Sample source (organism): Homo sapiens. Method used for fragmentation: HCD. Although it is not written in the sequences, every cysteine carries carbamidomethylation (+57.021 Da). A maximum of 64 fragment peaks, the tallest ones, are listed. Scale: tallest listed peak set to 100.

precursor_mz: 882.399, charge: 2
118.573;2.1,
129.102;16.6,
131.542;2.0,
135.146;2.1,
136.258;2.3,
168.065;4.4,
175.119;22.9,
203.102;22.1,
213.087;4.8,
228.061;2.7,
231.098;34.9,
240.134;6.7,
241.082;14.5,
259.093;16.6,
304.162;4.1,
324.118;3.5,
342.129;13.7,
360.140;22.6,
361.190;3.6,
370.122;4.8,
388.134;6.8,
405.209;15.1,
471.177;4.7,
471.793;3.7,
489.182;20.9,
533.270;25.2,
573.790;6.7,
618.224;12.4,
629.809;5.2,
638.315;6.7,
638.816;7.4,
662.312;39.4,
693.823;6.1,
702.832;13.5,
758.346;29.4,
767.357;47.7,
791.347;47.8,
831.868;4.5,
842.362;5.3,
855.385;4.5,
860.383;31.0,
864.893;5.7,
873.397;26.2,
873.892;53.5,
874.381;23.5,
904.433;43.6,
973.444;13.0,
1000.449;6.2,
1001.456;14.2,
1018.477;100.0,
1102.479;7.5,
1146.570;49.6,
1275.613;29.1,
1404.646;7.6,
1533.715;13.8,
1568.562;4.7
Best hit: TEEEEKNLEEQTER - 99%
PTMs: none
Elemental formula: C70H114N20O33
Matched intensity: 86%
Source protein: G protein-activated inward rectifier potassium channel 2 (KCNJ6, P48051)
Observed mass: 1762.783 Da
Fragment assignments:
118.573;2.1 "?",
129.102;16.6 "?",
131.542;2.0 "?",
135.146;2.1 "?",
136.258;2.3 "?",
168.065;4.4 "?",
175.119;22.9 "y1+",
203.102;22.1 "a2+",
213.087;4.8 "b2-H2O+",
228.061;2.7 "?",
231.098;34.9 "b2+",
240.134;6.7 "?",
241.082;14.5 "EE-H2O internal",
259.093;16.6 "EE internal",
304.162;4.1 "y2+",
324.118;3.5 "?",
342.129;13.7 "b3-H2O+",
360.140;22.6 "b3+",
361.190;3.6 "?",
370.122;4.8 "EEE-H2O internal",
388.134;6.8 "EEE internal",
405.209;15.1 "y3+",
471.177;4.7 "b4-H2O+",
471.793;3.7 "?",
489.182;20.9 "b4+",
533.270;25.2 "y4+",
573.790;6.7 "y9++",
618.224;12.4 "b5+",
629.809;5.2 "?",
638.315;6.7 "y10++",
638.816;7.4 "y10++ 13C",
662.312;39.4 "y5+",
693.823;6.1 "y11-H2O++",
702.832;13.5 "y11++",
758.346;29.4 "y12-H2O++",
767.357;47.7 "y12++",
791.347;47.8 "y6+",
831.868;4.5 "y13++",
842.362;5.3 "b7-H2O+",
855.385;4.5 "?",
860.383;31.0 "?",
864.893;5.7 "?",
873.397;26.2 "parent-H2O++",
873.892;53.5 "parent-NH3++",
874.381;23.5 "?",
904.433;43.6 "y7+",
973.444;13.0 "b8+",
1000.449;6.2 "?",
1001.456;14.2 "y8-NH3+",
1018.477;100.0 "y8+",
1102.479;7.5 "b9+",
1146.570;49.6 "y9+",
1275.613;29.1 "y10+",
1404.646;7.6 "y11+",
1533.715;13.8 "y12+",
1568.562;4.7 "?"